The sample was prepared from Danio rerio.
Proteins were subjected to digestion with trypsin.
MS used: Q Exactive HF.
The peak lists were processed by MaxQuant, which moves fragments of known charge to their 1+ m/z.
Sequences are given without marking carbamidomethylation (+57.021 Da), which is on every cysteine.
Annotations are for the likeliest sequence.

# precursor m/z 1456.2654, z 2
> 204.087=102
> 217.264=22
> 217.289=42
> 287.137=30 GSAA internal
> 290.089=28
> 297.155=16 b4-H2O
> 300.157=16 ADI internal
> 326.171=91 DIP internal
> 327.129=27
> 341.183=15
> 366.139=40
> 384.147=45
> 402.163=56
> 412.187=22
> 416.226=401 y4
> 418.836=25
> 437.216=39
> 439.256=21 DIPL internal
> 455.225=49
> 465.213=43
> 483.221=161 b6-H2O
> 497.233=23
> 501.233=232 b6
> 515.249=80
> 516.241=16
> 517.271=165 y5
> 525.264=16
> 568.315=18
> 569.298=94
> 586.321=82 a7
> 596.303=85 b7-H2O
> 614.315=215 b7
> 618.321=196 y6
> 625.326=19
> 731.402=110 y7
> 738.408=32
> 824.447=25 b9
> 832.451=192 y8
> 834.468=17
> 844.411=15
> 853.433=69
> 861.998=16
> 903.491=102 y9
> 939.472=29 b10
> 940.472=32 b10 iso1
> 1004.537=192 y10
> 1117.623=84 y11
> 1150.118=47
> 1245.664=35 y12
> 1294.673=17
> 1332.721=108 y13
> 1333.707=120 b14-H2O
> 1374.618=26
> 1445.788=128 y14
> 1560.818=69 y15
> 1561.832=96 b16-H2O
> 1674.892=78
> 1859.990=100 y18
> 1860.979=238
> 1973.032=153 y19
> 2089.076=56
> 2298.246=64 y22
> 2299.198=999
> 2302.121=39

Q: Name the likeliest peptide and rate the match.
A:
#1 VGSAADIPLDIGELDLSQLTATLTTPSGR | secure, 99%

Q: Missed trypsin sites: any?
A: No.

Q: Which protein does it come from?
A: Filamin-A isoform X1 (flna, A0A8M3AYA1), residues 1871 to 1899.